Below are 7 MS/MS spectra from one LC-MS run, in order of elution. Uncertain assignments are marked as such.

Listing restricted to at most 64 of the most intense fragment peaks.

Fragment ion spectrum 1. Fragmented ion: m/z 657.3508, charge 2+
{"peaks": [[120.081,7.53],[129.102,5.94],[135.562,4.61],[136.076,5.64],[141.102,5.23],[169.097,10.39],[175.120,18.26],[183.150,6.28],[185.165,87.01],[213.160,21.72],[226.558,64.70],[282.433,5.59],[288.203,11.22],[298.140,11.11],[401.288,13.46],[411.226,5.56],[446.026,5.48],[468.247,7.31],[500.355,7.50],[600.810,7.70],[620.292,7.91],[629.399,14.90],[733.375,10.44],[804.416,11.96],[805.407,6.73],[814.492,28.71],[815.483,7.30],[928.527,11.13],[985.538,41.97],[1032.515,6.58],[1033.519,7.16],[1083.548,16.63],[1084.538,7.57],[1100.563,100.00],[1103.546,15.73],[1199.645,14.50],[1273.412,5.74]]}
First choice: LPAEVAIEENTK (confidence 0.90)
Mods: none
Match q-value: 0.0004
Observed mass: 1312.687 Da
Assignments:
1103.546: y10
804.416: y7
733.375: y6
620.292: y5
600.810: y11++
1033.519: y9 13C
1032.515: y9
183.150: a2
129.102: y1-H2O
411.226: b4

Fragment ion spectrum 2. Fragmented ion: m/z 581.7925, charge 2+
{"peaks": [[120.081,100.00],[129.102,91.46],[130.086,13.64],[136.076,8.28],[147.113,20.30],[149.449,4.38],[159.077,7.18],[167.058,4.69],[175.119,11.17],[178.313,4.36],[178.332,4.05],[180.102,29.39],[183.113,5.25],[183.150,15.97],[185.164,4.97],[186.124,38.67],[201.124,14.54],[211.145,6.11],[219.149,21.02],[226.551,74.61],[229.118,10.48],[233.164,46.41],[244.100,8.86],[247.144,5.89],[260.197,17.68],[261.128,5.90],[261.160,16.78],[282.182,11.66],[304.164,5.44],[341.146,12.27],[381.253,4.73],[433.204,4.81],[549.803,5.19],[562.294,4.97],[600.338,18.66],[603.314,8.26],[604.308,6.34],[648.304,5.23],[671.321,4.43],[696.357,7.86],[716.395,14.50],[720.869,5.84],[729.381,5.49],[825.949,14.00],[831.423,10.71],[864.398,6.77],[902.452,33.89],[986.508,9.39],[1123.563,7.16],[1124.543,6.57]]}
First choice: LM[Oxidation]ADLGIEER (confidence 0.90)
Mods: oxidation on M2
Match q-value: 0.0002
Observed mass: 1161.570 Da
Assignments:
902.452: y8
716.395: y6
175.119: y1
831.423: y7
603.314: y5
261.128: b2
304.164: y2
433.204: y3

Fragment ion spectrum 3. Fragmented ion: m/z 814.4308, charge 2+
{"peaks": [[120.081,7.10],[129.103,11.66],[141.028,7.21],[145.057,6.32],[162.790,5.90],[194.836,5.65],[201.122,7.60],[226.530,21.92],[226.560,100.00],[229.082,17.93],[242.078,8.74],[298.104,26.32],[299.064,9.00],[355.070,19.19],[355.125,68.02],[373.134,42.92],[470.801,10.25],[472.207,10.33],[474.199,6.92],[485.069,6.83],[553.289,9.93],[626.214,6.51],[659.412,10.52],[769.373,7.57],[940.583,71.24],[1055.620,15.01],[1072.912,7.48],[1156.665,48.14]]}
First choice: [Acetyl]-ADSGVTDPALAAELKK (confidence 0.90)
Mods: acetylation on the N-terminus
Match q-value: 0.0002
Observed mass: 1626.847 Da
Assignments:
940.583: y9
355.125: b4-H2O
1156.665: y11
373.134: b4
298.104: b3-H2O
229.082: b2
1055.620: y10
129.103: y1-H2O
659.412: y6
472.207: b5
470.801: y9++

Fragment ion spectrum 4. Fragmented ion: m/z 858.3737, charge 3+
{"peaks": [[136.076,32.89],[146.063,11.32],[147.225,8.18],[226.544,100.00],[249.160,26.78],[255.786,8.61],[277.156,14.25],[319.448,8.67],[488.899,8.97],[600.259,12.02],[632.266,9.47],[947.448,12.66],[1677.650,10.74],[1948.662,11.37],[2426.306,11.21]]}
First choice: IYAGGEYAAGADDEQDPLHSHDEL (confidence 0.60)
Observed mass: 2572.099 Da
Assignments:
136.076: immonium Y
249.160: a2
277.156: b2
947.448: y8
600.259: y5

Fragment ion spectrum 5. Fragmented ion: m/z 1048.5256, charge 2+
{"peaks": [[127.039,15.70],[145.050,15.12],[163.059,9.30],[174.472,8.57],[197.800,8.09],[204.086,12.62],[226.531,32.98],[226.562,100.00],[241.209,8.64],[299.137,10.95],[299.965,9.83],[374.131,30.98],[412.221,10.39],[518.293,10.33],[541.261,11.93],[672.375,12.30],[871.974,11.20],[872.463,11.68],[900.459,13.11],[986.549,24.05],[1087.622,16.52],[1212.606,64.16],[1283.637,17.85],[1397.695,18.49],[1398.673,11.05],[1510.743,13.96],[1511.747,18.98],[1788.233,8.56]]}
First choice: NSGDIVLNAPNTPMPVTAER (confidence 0.90)
Mods: none
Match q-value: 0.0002
Observed mass: 2095.037 Da
Assignments:
1212.606: y11
374.131: b4
1511.747: y14 13C
1397.695: y13
1283.637: y12
1510.743: y14
900.459: y8
672.375: y6

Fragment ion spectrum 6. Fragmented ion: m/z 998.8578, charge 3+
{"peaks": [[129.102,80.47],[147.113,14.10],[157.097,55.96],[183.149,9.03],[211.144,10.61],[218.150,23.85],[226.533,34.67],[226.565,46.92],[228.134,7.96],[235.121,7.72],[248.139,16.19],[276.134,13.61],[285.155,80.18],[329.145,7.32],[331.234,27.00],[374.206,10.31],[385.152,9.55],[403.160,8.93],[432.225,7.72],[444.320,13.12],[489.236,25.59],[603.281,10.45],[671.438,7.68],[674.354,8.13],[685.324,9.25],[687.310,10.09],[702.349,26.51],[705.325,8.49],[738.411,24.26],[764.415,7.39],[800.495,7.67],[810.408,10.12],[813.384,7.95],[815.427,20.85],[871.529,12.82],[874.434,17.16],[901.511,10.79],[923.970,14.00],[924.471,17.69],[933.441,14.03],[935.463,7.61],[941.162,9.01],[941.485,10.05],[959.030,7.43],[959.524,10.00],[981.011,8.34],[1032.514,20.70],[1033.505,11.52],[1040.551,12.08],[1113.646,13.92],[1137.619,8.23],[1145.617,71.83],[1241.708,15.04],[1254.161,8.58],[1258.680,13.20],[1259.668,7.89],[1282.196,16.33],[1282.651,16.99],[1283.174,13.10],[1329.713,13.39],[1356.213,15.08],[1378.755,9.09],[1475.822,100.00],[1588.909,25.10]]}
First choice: GVQFGSEPLYDNVLPHQELAEQVILAK (confidence 0.99)
Mods: none
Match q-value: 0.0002
Observed mass: 2993.552 Da
Assignments:
1475.822: y13
129.102: a2
285.155: b3
1145.617: y20++
157.097: b2
331.234: y3
702.349: int. PLYDNV
489.236: int. PLYD
1588.909: y14
738.411: y13++
218.150: y2
1282.196: y23++
248.139: int. QF-CO
1241.708: y11
147.113: y1
1113.646: y10
276.134: int. QF
444.320: y4
871.529: y8
1040.551: y18++
901.511: y16++
211.144: int. PL
603.281: int. PLYDN
374.206: int. PLY
687.310: b7-H2O
959.524: y17++ 13C
1378.755: y12
183.149: int. PL-CO
705.325: b7
228.134: int. VQ
235.121: int. PH
432.225: b4
671.438: y6
800.495: y7
959.030: y17++
329.145: int. DNV

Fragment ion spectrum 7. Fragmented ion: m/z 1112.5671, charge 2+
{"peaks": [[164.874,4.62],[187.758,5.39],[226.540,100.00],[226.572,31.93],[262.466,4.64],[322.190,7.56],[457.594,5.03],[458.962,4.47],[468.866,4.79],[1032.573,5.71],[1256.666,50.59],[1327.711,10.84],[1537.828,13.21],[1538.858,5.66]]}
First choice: TAGVQDDPLAPPDLLVNADFR (confidence 0.60)
Observed mass: 2223.120 Da
Assignments:
1256.666: y11
1537.828: y14
1327.711: y12
322.190: y2

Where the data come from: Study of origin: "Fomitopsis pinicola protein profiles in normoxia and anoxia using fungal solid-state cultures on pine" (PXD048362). The biological material was derived from Fomitopsis pinicola. Proteins were subjected to digestion with trypsin. Acquired on Orbitrap Exploris 480.